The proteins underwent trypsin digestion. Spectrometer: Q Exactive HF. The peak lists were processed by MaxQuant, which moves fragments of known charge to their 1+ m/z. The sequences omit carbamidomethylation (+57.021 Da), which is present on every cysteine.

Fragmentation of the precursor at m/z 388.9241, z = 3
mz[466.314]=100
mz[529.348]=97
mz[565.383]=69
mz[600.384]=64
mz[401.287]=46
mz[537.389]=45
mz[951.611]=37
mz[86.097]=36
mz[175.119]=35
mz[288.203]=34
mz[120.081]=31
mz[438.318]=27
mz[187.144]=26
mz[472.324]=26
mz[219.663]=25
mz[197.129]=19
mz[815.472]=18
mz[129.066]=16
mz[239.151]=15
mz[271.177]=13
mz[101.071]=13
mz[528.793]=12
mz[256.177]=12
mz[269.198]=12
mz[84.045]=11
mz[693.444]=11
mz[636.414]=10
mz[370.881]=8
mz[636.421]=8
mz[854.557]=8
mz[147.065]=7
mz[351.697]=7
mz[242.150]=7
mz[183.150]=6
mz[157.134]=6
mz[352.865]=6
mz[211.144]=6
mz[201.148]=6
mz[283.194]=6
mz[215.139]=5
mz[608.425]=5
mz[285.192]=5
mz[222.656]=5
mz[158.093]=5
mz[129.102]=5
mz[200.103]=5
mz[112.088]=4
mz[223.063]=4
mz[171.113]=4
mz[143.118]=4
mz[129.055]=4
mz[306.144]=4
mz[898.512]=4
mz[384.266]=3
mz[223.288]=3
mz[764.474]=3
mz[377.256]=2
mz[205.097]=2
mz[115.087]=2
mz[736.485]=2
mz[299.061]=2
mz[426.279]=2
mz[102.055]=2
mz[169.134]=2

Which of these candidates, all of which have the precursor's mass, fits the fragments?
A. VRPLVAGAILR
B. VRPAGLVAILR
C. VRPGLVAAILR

The answer is A. Looking at matched b and y ions, we get 14 for A, 8 for B and 8 for C.

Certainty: 99%
Explained peaks:
  86.097 L/I immonium
  101.071 int. AG-CO
  112.088 R-NH3 immonium
  120.081 b(2)-NH3 2+
  129.066 int. AG
  143.118 int. VA-CO
  158.093 y(1)-NH3
  171.113 int. VA
  175.119 y(1)
  183.150 int. PL-CO
  200.103 int. AGA
  201.148 y(3) 2+
  211.144 int. PL
  239.151 b(2)-NH3
  242.150 int. GAI
  256.177 b(2)
  271.177 y(2)-NH3
  283.194 b(5) 2+
  288.203 y(2)
  384.266 y(3)-NH3
  401.287 y(3)
  438.318 a(4)
  466.314 b(4)
  472.324 y(4)
  529.348 y(5)
  537.389 a(5)
  565.383 b(5)
  600.384 y(6)
  608.425 a(6)
  636.421 b(6)
  693.444 b(7)
  736.485 a(8)
  764.474 b(8)